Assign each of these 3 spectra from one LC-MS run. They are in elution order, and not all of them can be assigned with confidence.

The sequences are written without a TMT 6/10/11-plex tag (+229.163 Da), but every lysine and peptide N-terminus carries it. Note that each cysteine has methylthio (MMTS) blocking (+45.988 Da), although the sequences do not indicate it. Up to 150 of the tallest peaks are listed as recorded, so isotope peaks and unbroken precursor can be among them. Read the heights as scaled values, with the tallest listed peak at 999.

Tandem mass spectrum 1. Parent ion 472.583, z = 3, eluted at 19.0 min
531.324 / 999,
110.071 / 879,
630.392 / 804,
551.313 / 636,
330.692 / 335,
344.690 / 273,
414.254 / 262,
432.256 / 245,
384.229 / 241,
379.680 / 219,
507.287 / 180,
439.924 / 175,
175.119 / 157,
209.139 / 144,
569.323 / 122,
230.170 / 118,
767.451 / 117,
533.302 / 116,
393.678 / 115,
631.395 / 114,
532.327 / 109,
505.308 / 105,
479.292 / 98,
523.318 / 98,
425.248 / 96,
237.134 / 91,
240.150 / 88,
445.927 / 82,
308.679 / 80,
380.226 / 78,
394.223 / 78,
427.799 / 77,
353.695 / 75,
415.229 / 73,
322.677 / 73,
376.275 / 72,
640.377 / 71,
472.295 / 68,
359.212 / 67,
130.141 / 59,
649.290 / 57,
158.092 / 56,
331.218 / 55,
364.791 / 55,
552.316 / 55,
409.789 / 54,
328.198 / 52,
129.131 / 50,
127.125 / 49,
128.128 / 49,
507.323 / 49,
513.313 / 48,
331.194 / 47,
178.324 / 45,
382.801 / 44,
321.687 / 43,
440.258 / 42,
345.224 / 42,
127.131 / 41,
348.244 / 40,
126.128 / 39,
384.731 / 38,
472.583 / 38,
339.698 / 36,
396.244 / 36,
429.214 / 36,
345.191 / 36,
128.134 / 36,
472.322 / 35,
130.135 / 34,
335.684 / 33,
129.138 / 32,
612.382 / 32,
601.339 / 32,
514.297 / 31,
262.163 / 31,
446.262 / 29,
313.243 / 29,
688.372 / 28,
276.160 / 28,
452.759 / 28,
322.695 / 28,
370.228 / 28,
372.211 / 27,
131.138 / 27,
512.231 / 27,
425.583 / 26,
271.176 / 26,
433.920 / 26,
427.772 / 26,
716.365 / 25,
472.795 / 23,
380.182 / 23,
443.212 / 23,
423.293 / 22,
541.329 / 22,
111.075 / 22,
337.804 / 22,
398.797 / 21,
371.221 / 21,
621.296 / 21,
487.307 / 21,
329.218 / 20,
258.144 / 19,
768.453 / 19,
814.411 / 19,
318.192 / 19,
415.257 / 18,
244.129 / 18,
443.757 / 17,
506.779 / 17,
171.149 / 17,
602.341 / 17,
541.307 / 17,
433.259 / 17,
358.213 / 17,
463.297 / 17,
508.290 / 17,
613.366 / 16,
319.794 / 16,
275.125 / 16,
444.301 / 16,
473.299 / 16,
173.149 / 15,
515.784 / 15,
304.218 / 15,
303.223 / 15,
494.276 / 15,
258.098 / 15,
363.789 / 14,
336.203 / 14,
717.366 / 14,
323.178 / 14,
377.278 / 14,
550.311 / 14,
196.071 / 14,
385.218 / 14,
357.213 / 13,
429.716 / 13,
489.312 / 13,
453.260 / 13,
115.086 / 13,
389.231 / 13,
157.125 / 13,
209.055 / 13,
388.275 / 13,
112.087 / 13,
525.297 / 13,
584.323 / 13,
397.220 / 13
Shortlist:
1. TT(+79.97)HHVVSGLR (confidence 98%)
Theoretical neutral mass: 1414.7285 Da; Share of listed intensity explained: 65%; Cleavages seen: 8 of 9; Residues whose order the peaks leave open: G8-L9
Explained peaks: 175.119 is y1, 345.224 is y3, 432.256 is y4, 531.324 is y5, 630.392 is y6, 767.451 is y7, 384.229 is y7(2+), 452.759 is y8(2+), 331.218 is b1, 512.231 is b2, 649.290 is b3, 393.678 is b4(2+), 443.212 is b5(2+), 158.092 is y1-17, 271.176 is y2-17, 328.198 is y3-17, 415.229 is y4-17, 513.313 is y5-18, 514.297 is y5-17, 612.382 is y6-18, 613.366 is y6-17, 494.276 is y9-98(2+), 414.254 is b2-98, 551.313 is b3-98, 276.160 is b3-98(2+), 688.372 is b4-98, 344.690 is b4-98(2+), 394.223 is b5-98(2+), 443.757 is b6-98(2+), 515.784 is b8-98(2+), 303.223 is a1, 621.296 is a3, 439.924 is prec-98(3+), 472.583 is prec(3+), 209.139 is int HV-28, 237.134 is int HV, 244.129 is int VSG, 258.144 is int SGL, 275.125 is int HH, 336.203 is int HVV, 357.213 is int VSGL, 110.071 is imm(H), 112.087 is imm(R-17), 230.170 is intact tag, 126.128 is reporter, 127.125 is reporter, 127.131 is reporter, 128.128 is reporter, 128.134 is reporter, 129.131 is reporter, 129.138 is reporter, 130.135 is reporter, 130.141 is reporter, 131.138 is reporter, 111.075 is imm(H) 13C, 345.191 is b4-98(2+) 13C, 384.731 is y7(2+) 13C, 415.257 is b2-98 13C, 433.259 is y4 13C, 440.258 is prec-98(3+) 13C, 453.260 is y8(2+) 13C, 532.327 is y5 13C, 552.316 is b3-98 13C, 631.395 is y6 13C, 768.453 is y7 13C

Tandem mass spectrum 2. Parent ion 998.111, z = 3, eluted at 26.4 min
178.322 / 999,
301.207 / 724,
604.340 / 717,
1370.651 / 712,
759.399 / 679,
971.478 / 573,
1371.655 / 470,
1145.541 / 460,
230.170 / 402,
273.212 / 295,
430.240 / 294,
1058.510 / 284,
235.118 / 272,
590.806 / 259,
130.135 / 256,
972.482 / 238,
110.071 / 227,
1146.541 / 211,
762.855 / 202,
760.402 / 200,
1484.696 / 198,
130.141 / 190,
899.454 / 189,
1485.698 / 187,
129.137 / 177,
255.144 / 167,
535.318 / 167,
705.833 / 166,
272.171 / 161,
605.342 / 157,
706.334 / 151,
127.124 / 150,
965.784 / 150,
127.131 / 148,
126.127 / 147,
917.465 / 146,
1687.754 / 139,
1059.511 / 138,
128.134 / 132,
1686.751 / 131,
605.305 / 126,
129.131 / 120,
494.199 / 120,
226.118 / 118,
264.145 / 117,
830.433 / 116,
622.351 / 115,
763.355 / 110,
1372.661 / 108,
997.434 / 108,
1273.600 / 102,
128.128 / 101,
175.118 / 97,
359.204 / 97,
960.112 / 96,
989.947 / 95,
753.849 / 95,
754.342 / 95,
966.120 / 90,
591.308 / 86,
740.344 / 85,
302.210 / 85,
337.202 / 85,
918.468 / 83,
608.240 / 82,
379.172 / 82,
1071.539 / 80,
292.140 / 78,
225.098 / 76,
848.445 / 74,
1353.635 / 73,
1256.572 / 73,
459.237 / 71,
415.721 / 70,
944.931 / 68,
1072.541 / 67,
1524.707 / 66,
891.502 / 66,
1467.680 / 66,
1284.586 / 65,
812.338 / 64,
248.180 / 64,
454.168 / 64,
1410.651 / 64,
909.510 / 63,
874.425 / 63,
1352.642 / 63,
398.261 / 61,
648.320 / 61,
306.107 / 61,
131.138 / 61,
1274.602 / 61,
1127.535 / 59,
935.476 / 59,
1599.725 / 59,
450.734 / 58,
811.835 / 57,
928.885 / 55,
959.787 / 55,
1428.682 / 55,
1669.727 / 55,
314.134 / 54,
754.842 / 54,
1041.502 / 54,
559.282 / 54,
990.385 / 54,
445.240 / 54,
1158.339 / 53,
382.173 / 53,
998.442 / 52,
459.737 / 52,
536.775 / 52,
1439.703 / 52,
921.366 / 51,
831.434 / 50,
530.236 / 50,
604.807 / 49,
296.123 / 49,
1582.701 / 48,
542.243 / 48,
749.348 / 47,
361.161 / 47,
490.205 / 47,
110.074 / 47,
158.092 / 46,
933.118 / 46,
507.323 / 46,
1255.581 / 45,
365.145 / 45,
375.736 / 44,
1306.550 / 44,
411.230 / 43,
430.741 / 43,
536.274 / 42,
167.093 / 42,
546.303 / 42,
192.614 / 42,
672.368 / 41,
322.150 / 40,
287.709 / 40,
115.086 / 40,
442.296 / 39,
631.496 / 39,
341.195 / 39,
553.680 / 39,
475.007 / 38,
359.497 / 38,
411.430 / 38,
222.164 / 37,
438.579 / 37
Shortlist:
1. APHSPES(+79.97)PGHSDNPQSSPDSLEASPR (confidence 80%)
2. APHS(+79.97)PESPGHSDNPQSSPDSLEASPR (confidence 20%)
The fragments leave the site open.
Explained peaks (best match): 175.118 is y1, 272.171 is y2, 359.204 is y3, 430.240 is y4, 559.282 is y5, 672.368 is y6, 759.399 is y7, 874.425 is y8, 971.478 is y9, 1058.510 is y10, 1145.541 is y11, 1273.600 is y12, 1370.651 is y13, 1484.696 is y14, 1599.725 is y15, 1686.751 is y16, 301.207 is b1, 398.261 is b2, 535.318 is b3, 622.351 is b4, 848.445 is b6, 811.835 is b13(2+), 158.092 is y1-17, 255.144 is y2-17, 341.195 is y3-18, 1127.535 is y11-18, 1255.581 is y12-18, 1256.572 is y12-17, 1352.642 is y13-18, 1353.635 is y13-17, 1467.680 is y14-17, 1582.701 is y15-17, 1669.727 is y16-17, 604.340 is b4-18, 830.433 is b6-18, 415.721 is b6-18(2+), 917.465 is b7-98, 459.237 is b7-98(2+), 1071.539 is b9-98, 536.274 is b9-98(2+), 604.807 is b10-98(2+), 648.320 is b11-98(2+), 1410.651 is b12-98, 705.833 is b12-98(2+), 1524.707 is b13-98, 762.855 is b13-98(2+), 273.212 is a1, 507.323 is a3, 225.098 is int HS, 226.118 is int PQ, 235.118 is int PH, 292.140 is int PGH, 296.123 is int SPE-18, 314.134 is int SPE, 322.150 is int PHS, 379.172 is int PGHS, 454.168 is int HSDN, 494.199 is int PGHSD, 542.243 is int PDSLE, 608.240 is int PGHSDN, 110.071 is imm(H), 230.170 is intact tag, 126.127 is reporter, 127.124 is reporter, 127.131 is reporter, 128.128 is reporter, 128.134 is reporter, 129.131 is reporter, 129.137 is reporter, 130.135 is reporter, 130.141 is reporter, 131.138 is reporter, 302.210 is b1 13C, 459.737 is b7-98(2+) 13C, 536.775 is b9-98(2+) 13C, 605.342 is b4-18 13C, 706.334 is b12-98(2+) 13C, 760.402 is y7 13C, 763.355 is b13-98(2+) 13C, 812.338 is b13(2+) 13C, 831.434 is b6-18 13C, 918.468 is b7-98 13C, 972.482 is y9 13C, 1059.511 is y10 13C, 1072.541 is b9-98 13C, 1146.541 is y11 13C, 1274.602 is y12 13C, 1371.655 is y13 13C, 1372.661 is y13 13C2, 1485.698 is y14 13C, 1687.754 is y16 13C

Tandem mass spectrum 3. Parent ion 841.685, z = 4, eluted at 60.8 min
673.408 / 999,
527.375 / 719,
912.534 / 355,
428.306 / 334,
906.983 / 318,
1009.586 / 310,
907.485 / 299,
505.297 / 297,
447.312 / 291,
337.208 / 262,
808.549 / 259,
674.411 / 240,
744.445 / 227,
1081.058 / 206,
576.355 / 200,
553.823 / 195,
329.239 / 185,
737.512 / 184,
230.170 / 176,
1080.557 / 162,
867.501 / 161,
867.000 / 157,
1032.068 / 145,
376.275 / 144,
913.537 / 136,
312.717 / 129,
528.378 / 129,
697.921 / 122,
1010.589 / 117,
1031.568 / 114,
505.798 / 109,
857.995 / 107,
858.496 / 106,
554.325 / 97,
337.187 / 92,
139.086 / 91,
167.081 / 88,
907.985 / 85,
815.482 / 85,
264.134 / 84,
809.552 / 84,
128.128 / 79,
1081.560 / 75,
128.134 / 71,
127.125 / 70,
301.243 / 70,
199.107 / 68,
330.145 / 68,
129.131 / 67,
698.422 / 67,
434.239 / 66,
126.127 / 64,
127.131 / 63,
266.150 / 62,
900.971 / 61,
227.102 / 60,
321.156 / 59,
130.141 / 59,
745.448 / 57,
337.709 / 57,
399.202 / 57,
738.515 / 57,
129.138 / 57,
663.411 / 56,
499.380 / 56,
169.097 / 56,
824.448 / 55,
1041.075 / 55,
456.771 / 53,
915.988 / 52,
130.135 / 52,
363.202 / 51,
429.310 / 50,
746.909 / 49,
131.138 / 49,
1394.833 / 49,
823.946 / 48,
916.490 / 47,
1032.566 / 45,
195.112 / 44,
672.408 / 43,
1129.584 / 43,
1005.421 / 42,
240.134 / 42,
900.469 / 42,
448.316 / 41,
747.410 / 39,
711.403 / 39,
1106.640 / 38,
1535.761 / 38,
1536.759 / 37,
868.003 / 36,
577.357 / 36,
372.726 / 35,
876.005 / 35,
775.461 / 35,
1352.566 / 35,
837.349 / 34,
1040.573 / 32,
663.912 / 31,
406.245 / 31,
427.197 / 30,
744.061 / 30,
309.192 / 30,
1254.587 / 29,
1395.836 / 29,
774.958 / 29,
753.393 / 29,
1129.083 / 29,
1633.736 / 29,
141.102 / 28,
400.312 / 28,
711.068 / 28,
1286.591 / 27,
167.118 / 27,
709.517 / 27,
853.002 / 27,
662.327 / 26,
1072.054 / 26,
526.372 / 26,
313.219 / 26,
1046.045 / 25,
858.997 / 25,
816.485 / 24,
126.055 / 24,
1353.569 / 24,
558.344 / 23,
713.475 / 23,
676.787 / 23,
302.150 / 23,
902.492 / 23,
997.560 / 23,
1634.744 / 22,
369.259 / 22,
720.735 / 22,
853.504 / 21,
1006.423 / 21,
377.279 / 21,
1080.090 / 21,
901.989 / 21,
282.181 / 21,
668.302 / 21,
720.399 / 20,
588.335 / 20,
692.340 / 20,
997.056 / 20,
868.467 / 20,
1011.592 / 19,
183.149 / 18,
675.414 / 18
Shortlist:
1. VVVPIAPTYRS(+79.97)PGPSPYS(+79.97)PPPAAPEAK (confidence 95%)
Theoretical neutral mass: 3362.7123 Da; Share of listed intensity explained: 81%; Cleavages seen: 19 of 26; Residues whose order the peaks leave open: P4-I5, P7-R10, P12-G13, P14-S15, P16-Y17
Explained peaks: 376.275 is y1, 447.312 is y2, 576.355 is y3, 673.408 is y4, 337.208 is y4(2+), 744.445 is y5, 372.726 is y5(2+), 815.482 is y6, 912.534 is y7, 456.771 is y7(2+), 1009.586 is y8, 505.297 is y8(2+), 1106.640 is y9, 553.823 is y9(2+), 329.239 is b1, 428.306 is b2, 527.375 is b3, 737.512 is b5, 808.549 is b6, 663.411 is b10(2+), 746.909 is b11(2+), 823.946 is b13(2+), 915.988 is b15(2+), 1046.045 is b17(2+), 558.344 is y3-18, 588.335 is y10-98(2+), 1394.833 is b11-98, 697.921 is b11-98(2+), 774.958 is b13-98(2+), 867.000 is b15-98(2+), 906.983 is b15-18(2+), 997.056 is b17-98(2+), 1080.557 is b18-98(2+), 1129.083 is b19-98(2+), 301.243 is a1, 400.312 is a2, 499.380 is a3, 709.517 is a5, 141.102 is int AP-28, 167.118 is int PP-28, 169.097 is int AP, 195.112 is int PP, 199.107 is int PT, 227.102 is int PE, 240.134 is int PAA, 266.150 is int PPA, 282.181 is int PIA, 337.187 is int PPAA, 363.202 is int PPPA, 434.239 is int PPPAA, 230.170 is intact tag, 126.127 is reporter, 127.125 is reporter, 127.131 is reporter, 128.128 is reporter, 128.134 is reporter, 129.131 is reporter, 129.138 is reporter, 130.135 is reporter, 130.141 is reporter, 131.138 is reporter, 337.709 is y4(2+) 13C, 377.279 is y1 13C, 429.310 is b2 13C, 448.316 is y2 13C, 505.798 is y8(2+) 13C, 528.378 is b3 13C, 554.325 is y9(2+) 13C, 577.357 is y3 13C, 663.912 is b10(2+) 13C, 674.411 is y4 13C, 675.414 is y4 13C2, 698.422 is b11-98(2+) 13C, 738.515 is b5 13C, 745.448 is y5 13C, 747.410 is b11(2+) 13C, 775.461 is b13-98(2+) 13C, 809.552 is b6 13C, 816.485 is y6 13C, 824.448 is b13(2+) 13C, 867.501 is b15-98(2+) 13C, 868.003 is b15-98(2+) 13C2, 907.485 is b15-18(2+) 13C, 907.985 is b15-18(2+) 13C2, 913.537 is y7 13C, 916.490 is b15(2+) 13C, 997.560 is b17-98(2+) 13C, 1010.589 is y8 13C, 1011.592 is y8 13C2, 1081.058 is b18-98(2+) 13C, 1081.560 is b18-98(2+) 13C2, 1129.584 is b19-98(2+) 13C, 1395.836 is b11-98 13C

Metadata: The sample was taken from Mus musculus. Conditions of this sample: strain: C57BL/6J; material: quadriceps muscle; extract: TiO2 phosphopeptide enrichment (acetyl-lysine flow-through); sex: female; mixed groups: young, aged, aged + Corylin, pooled reference. Digestion: trypsin. The peptides were measured on Orbitrap Fusion Lumos.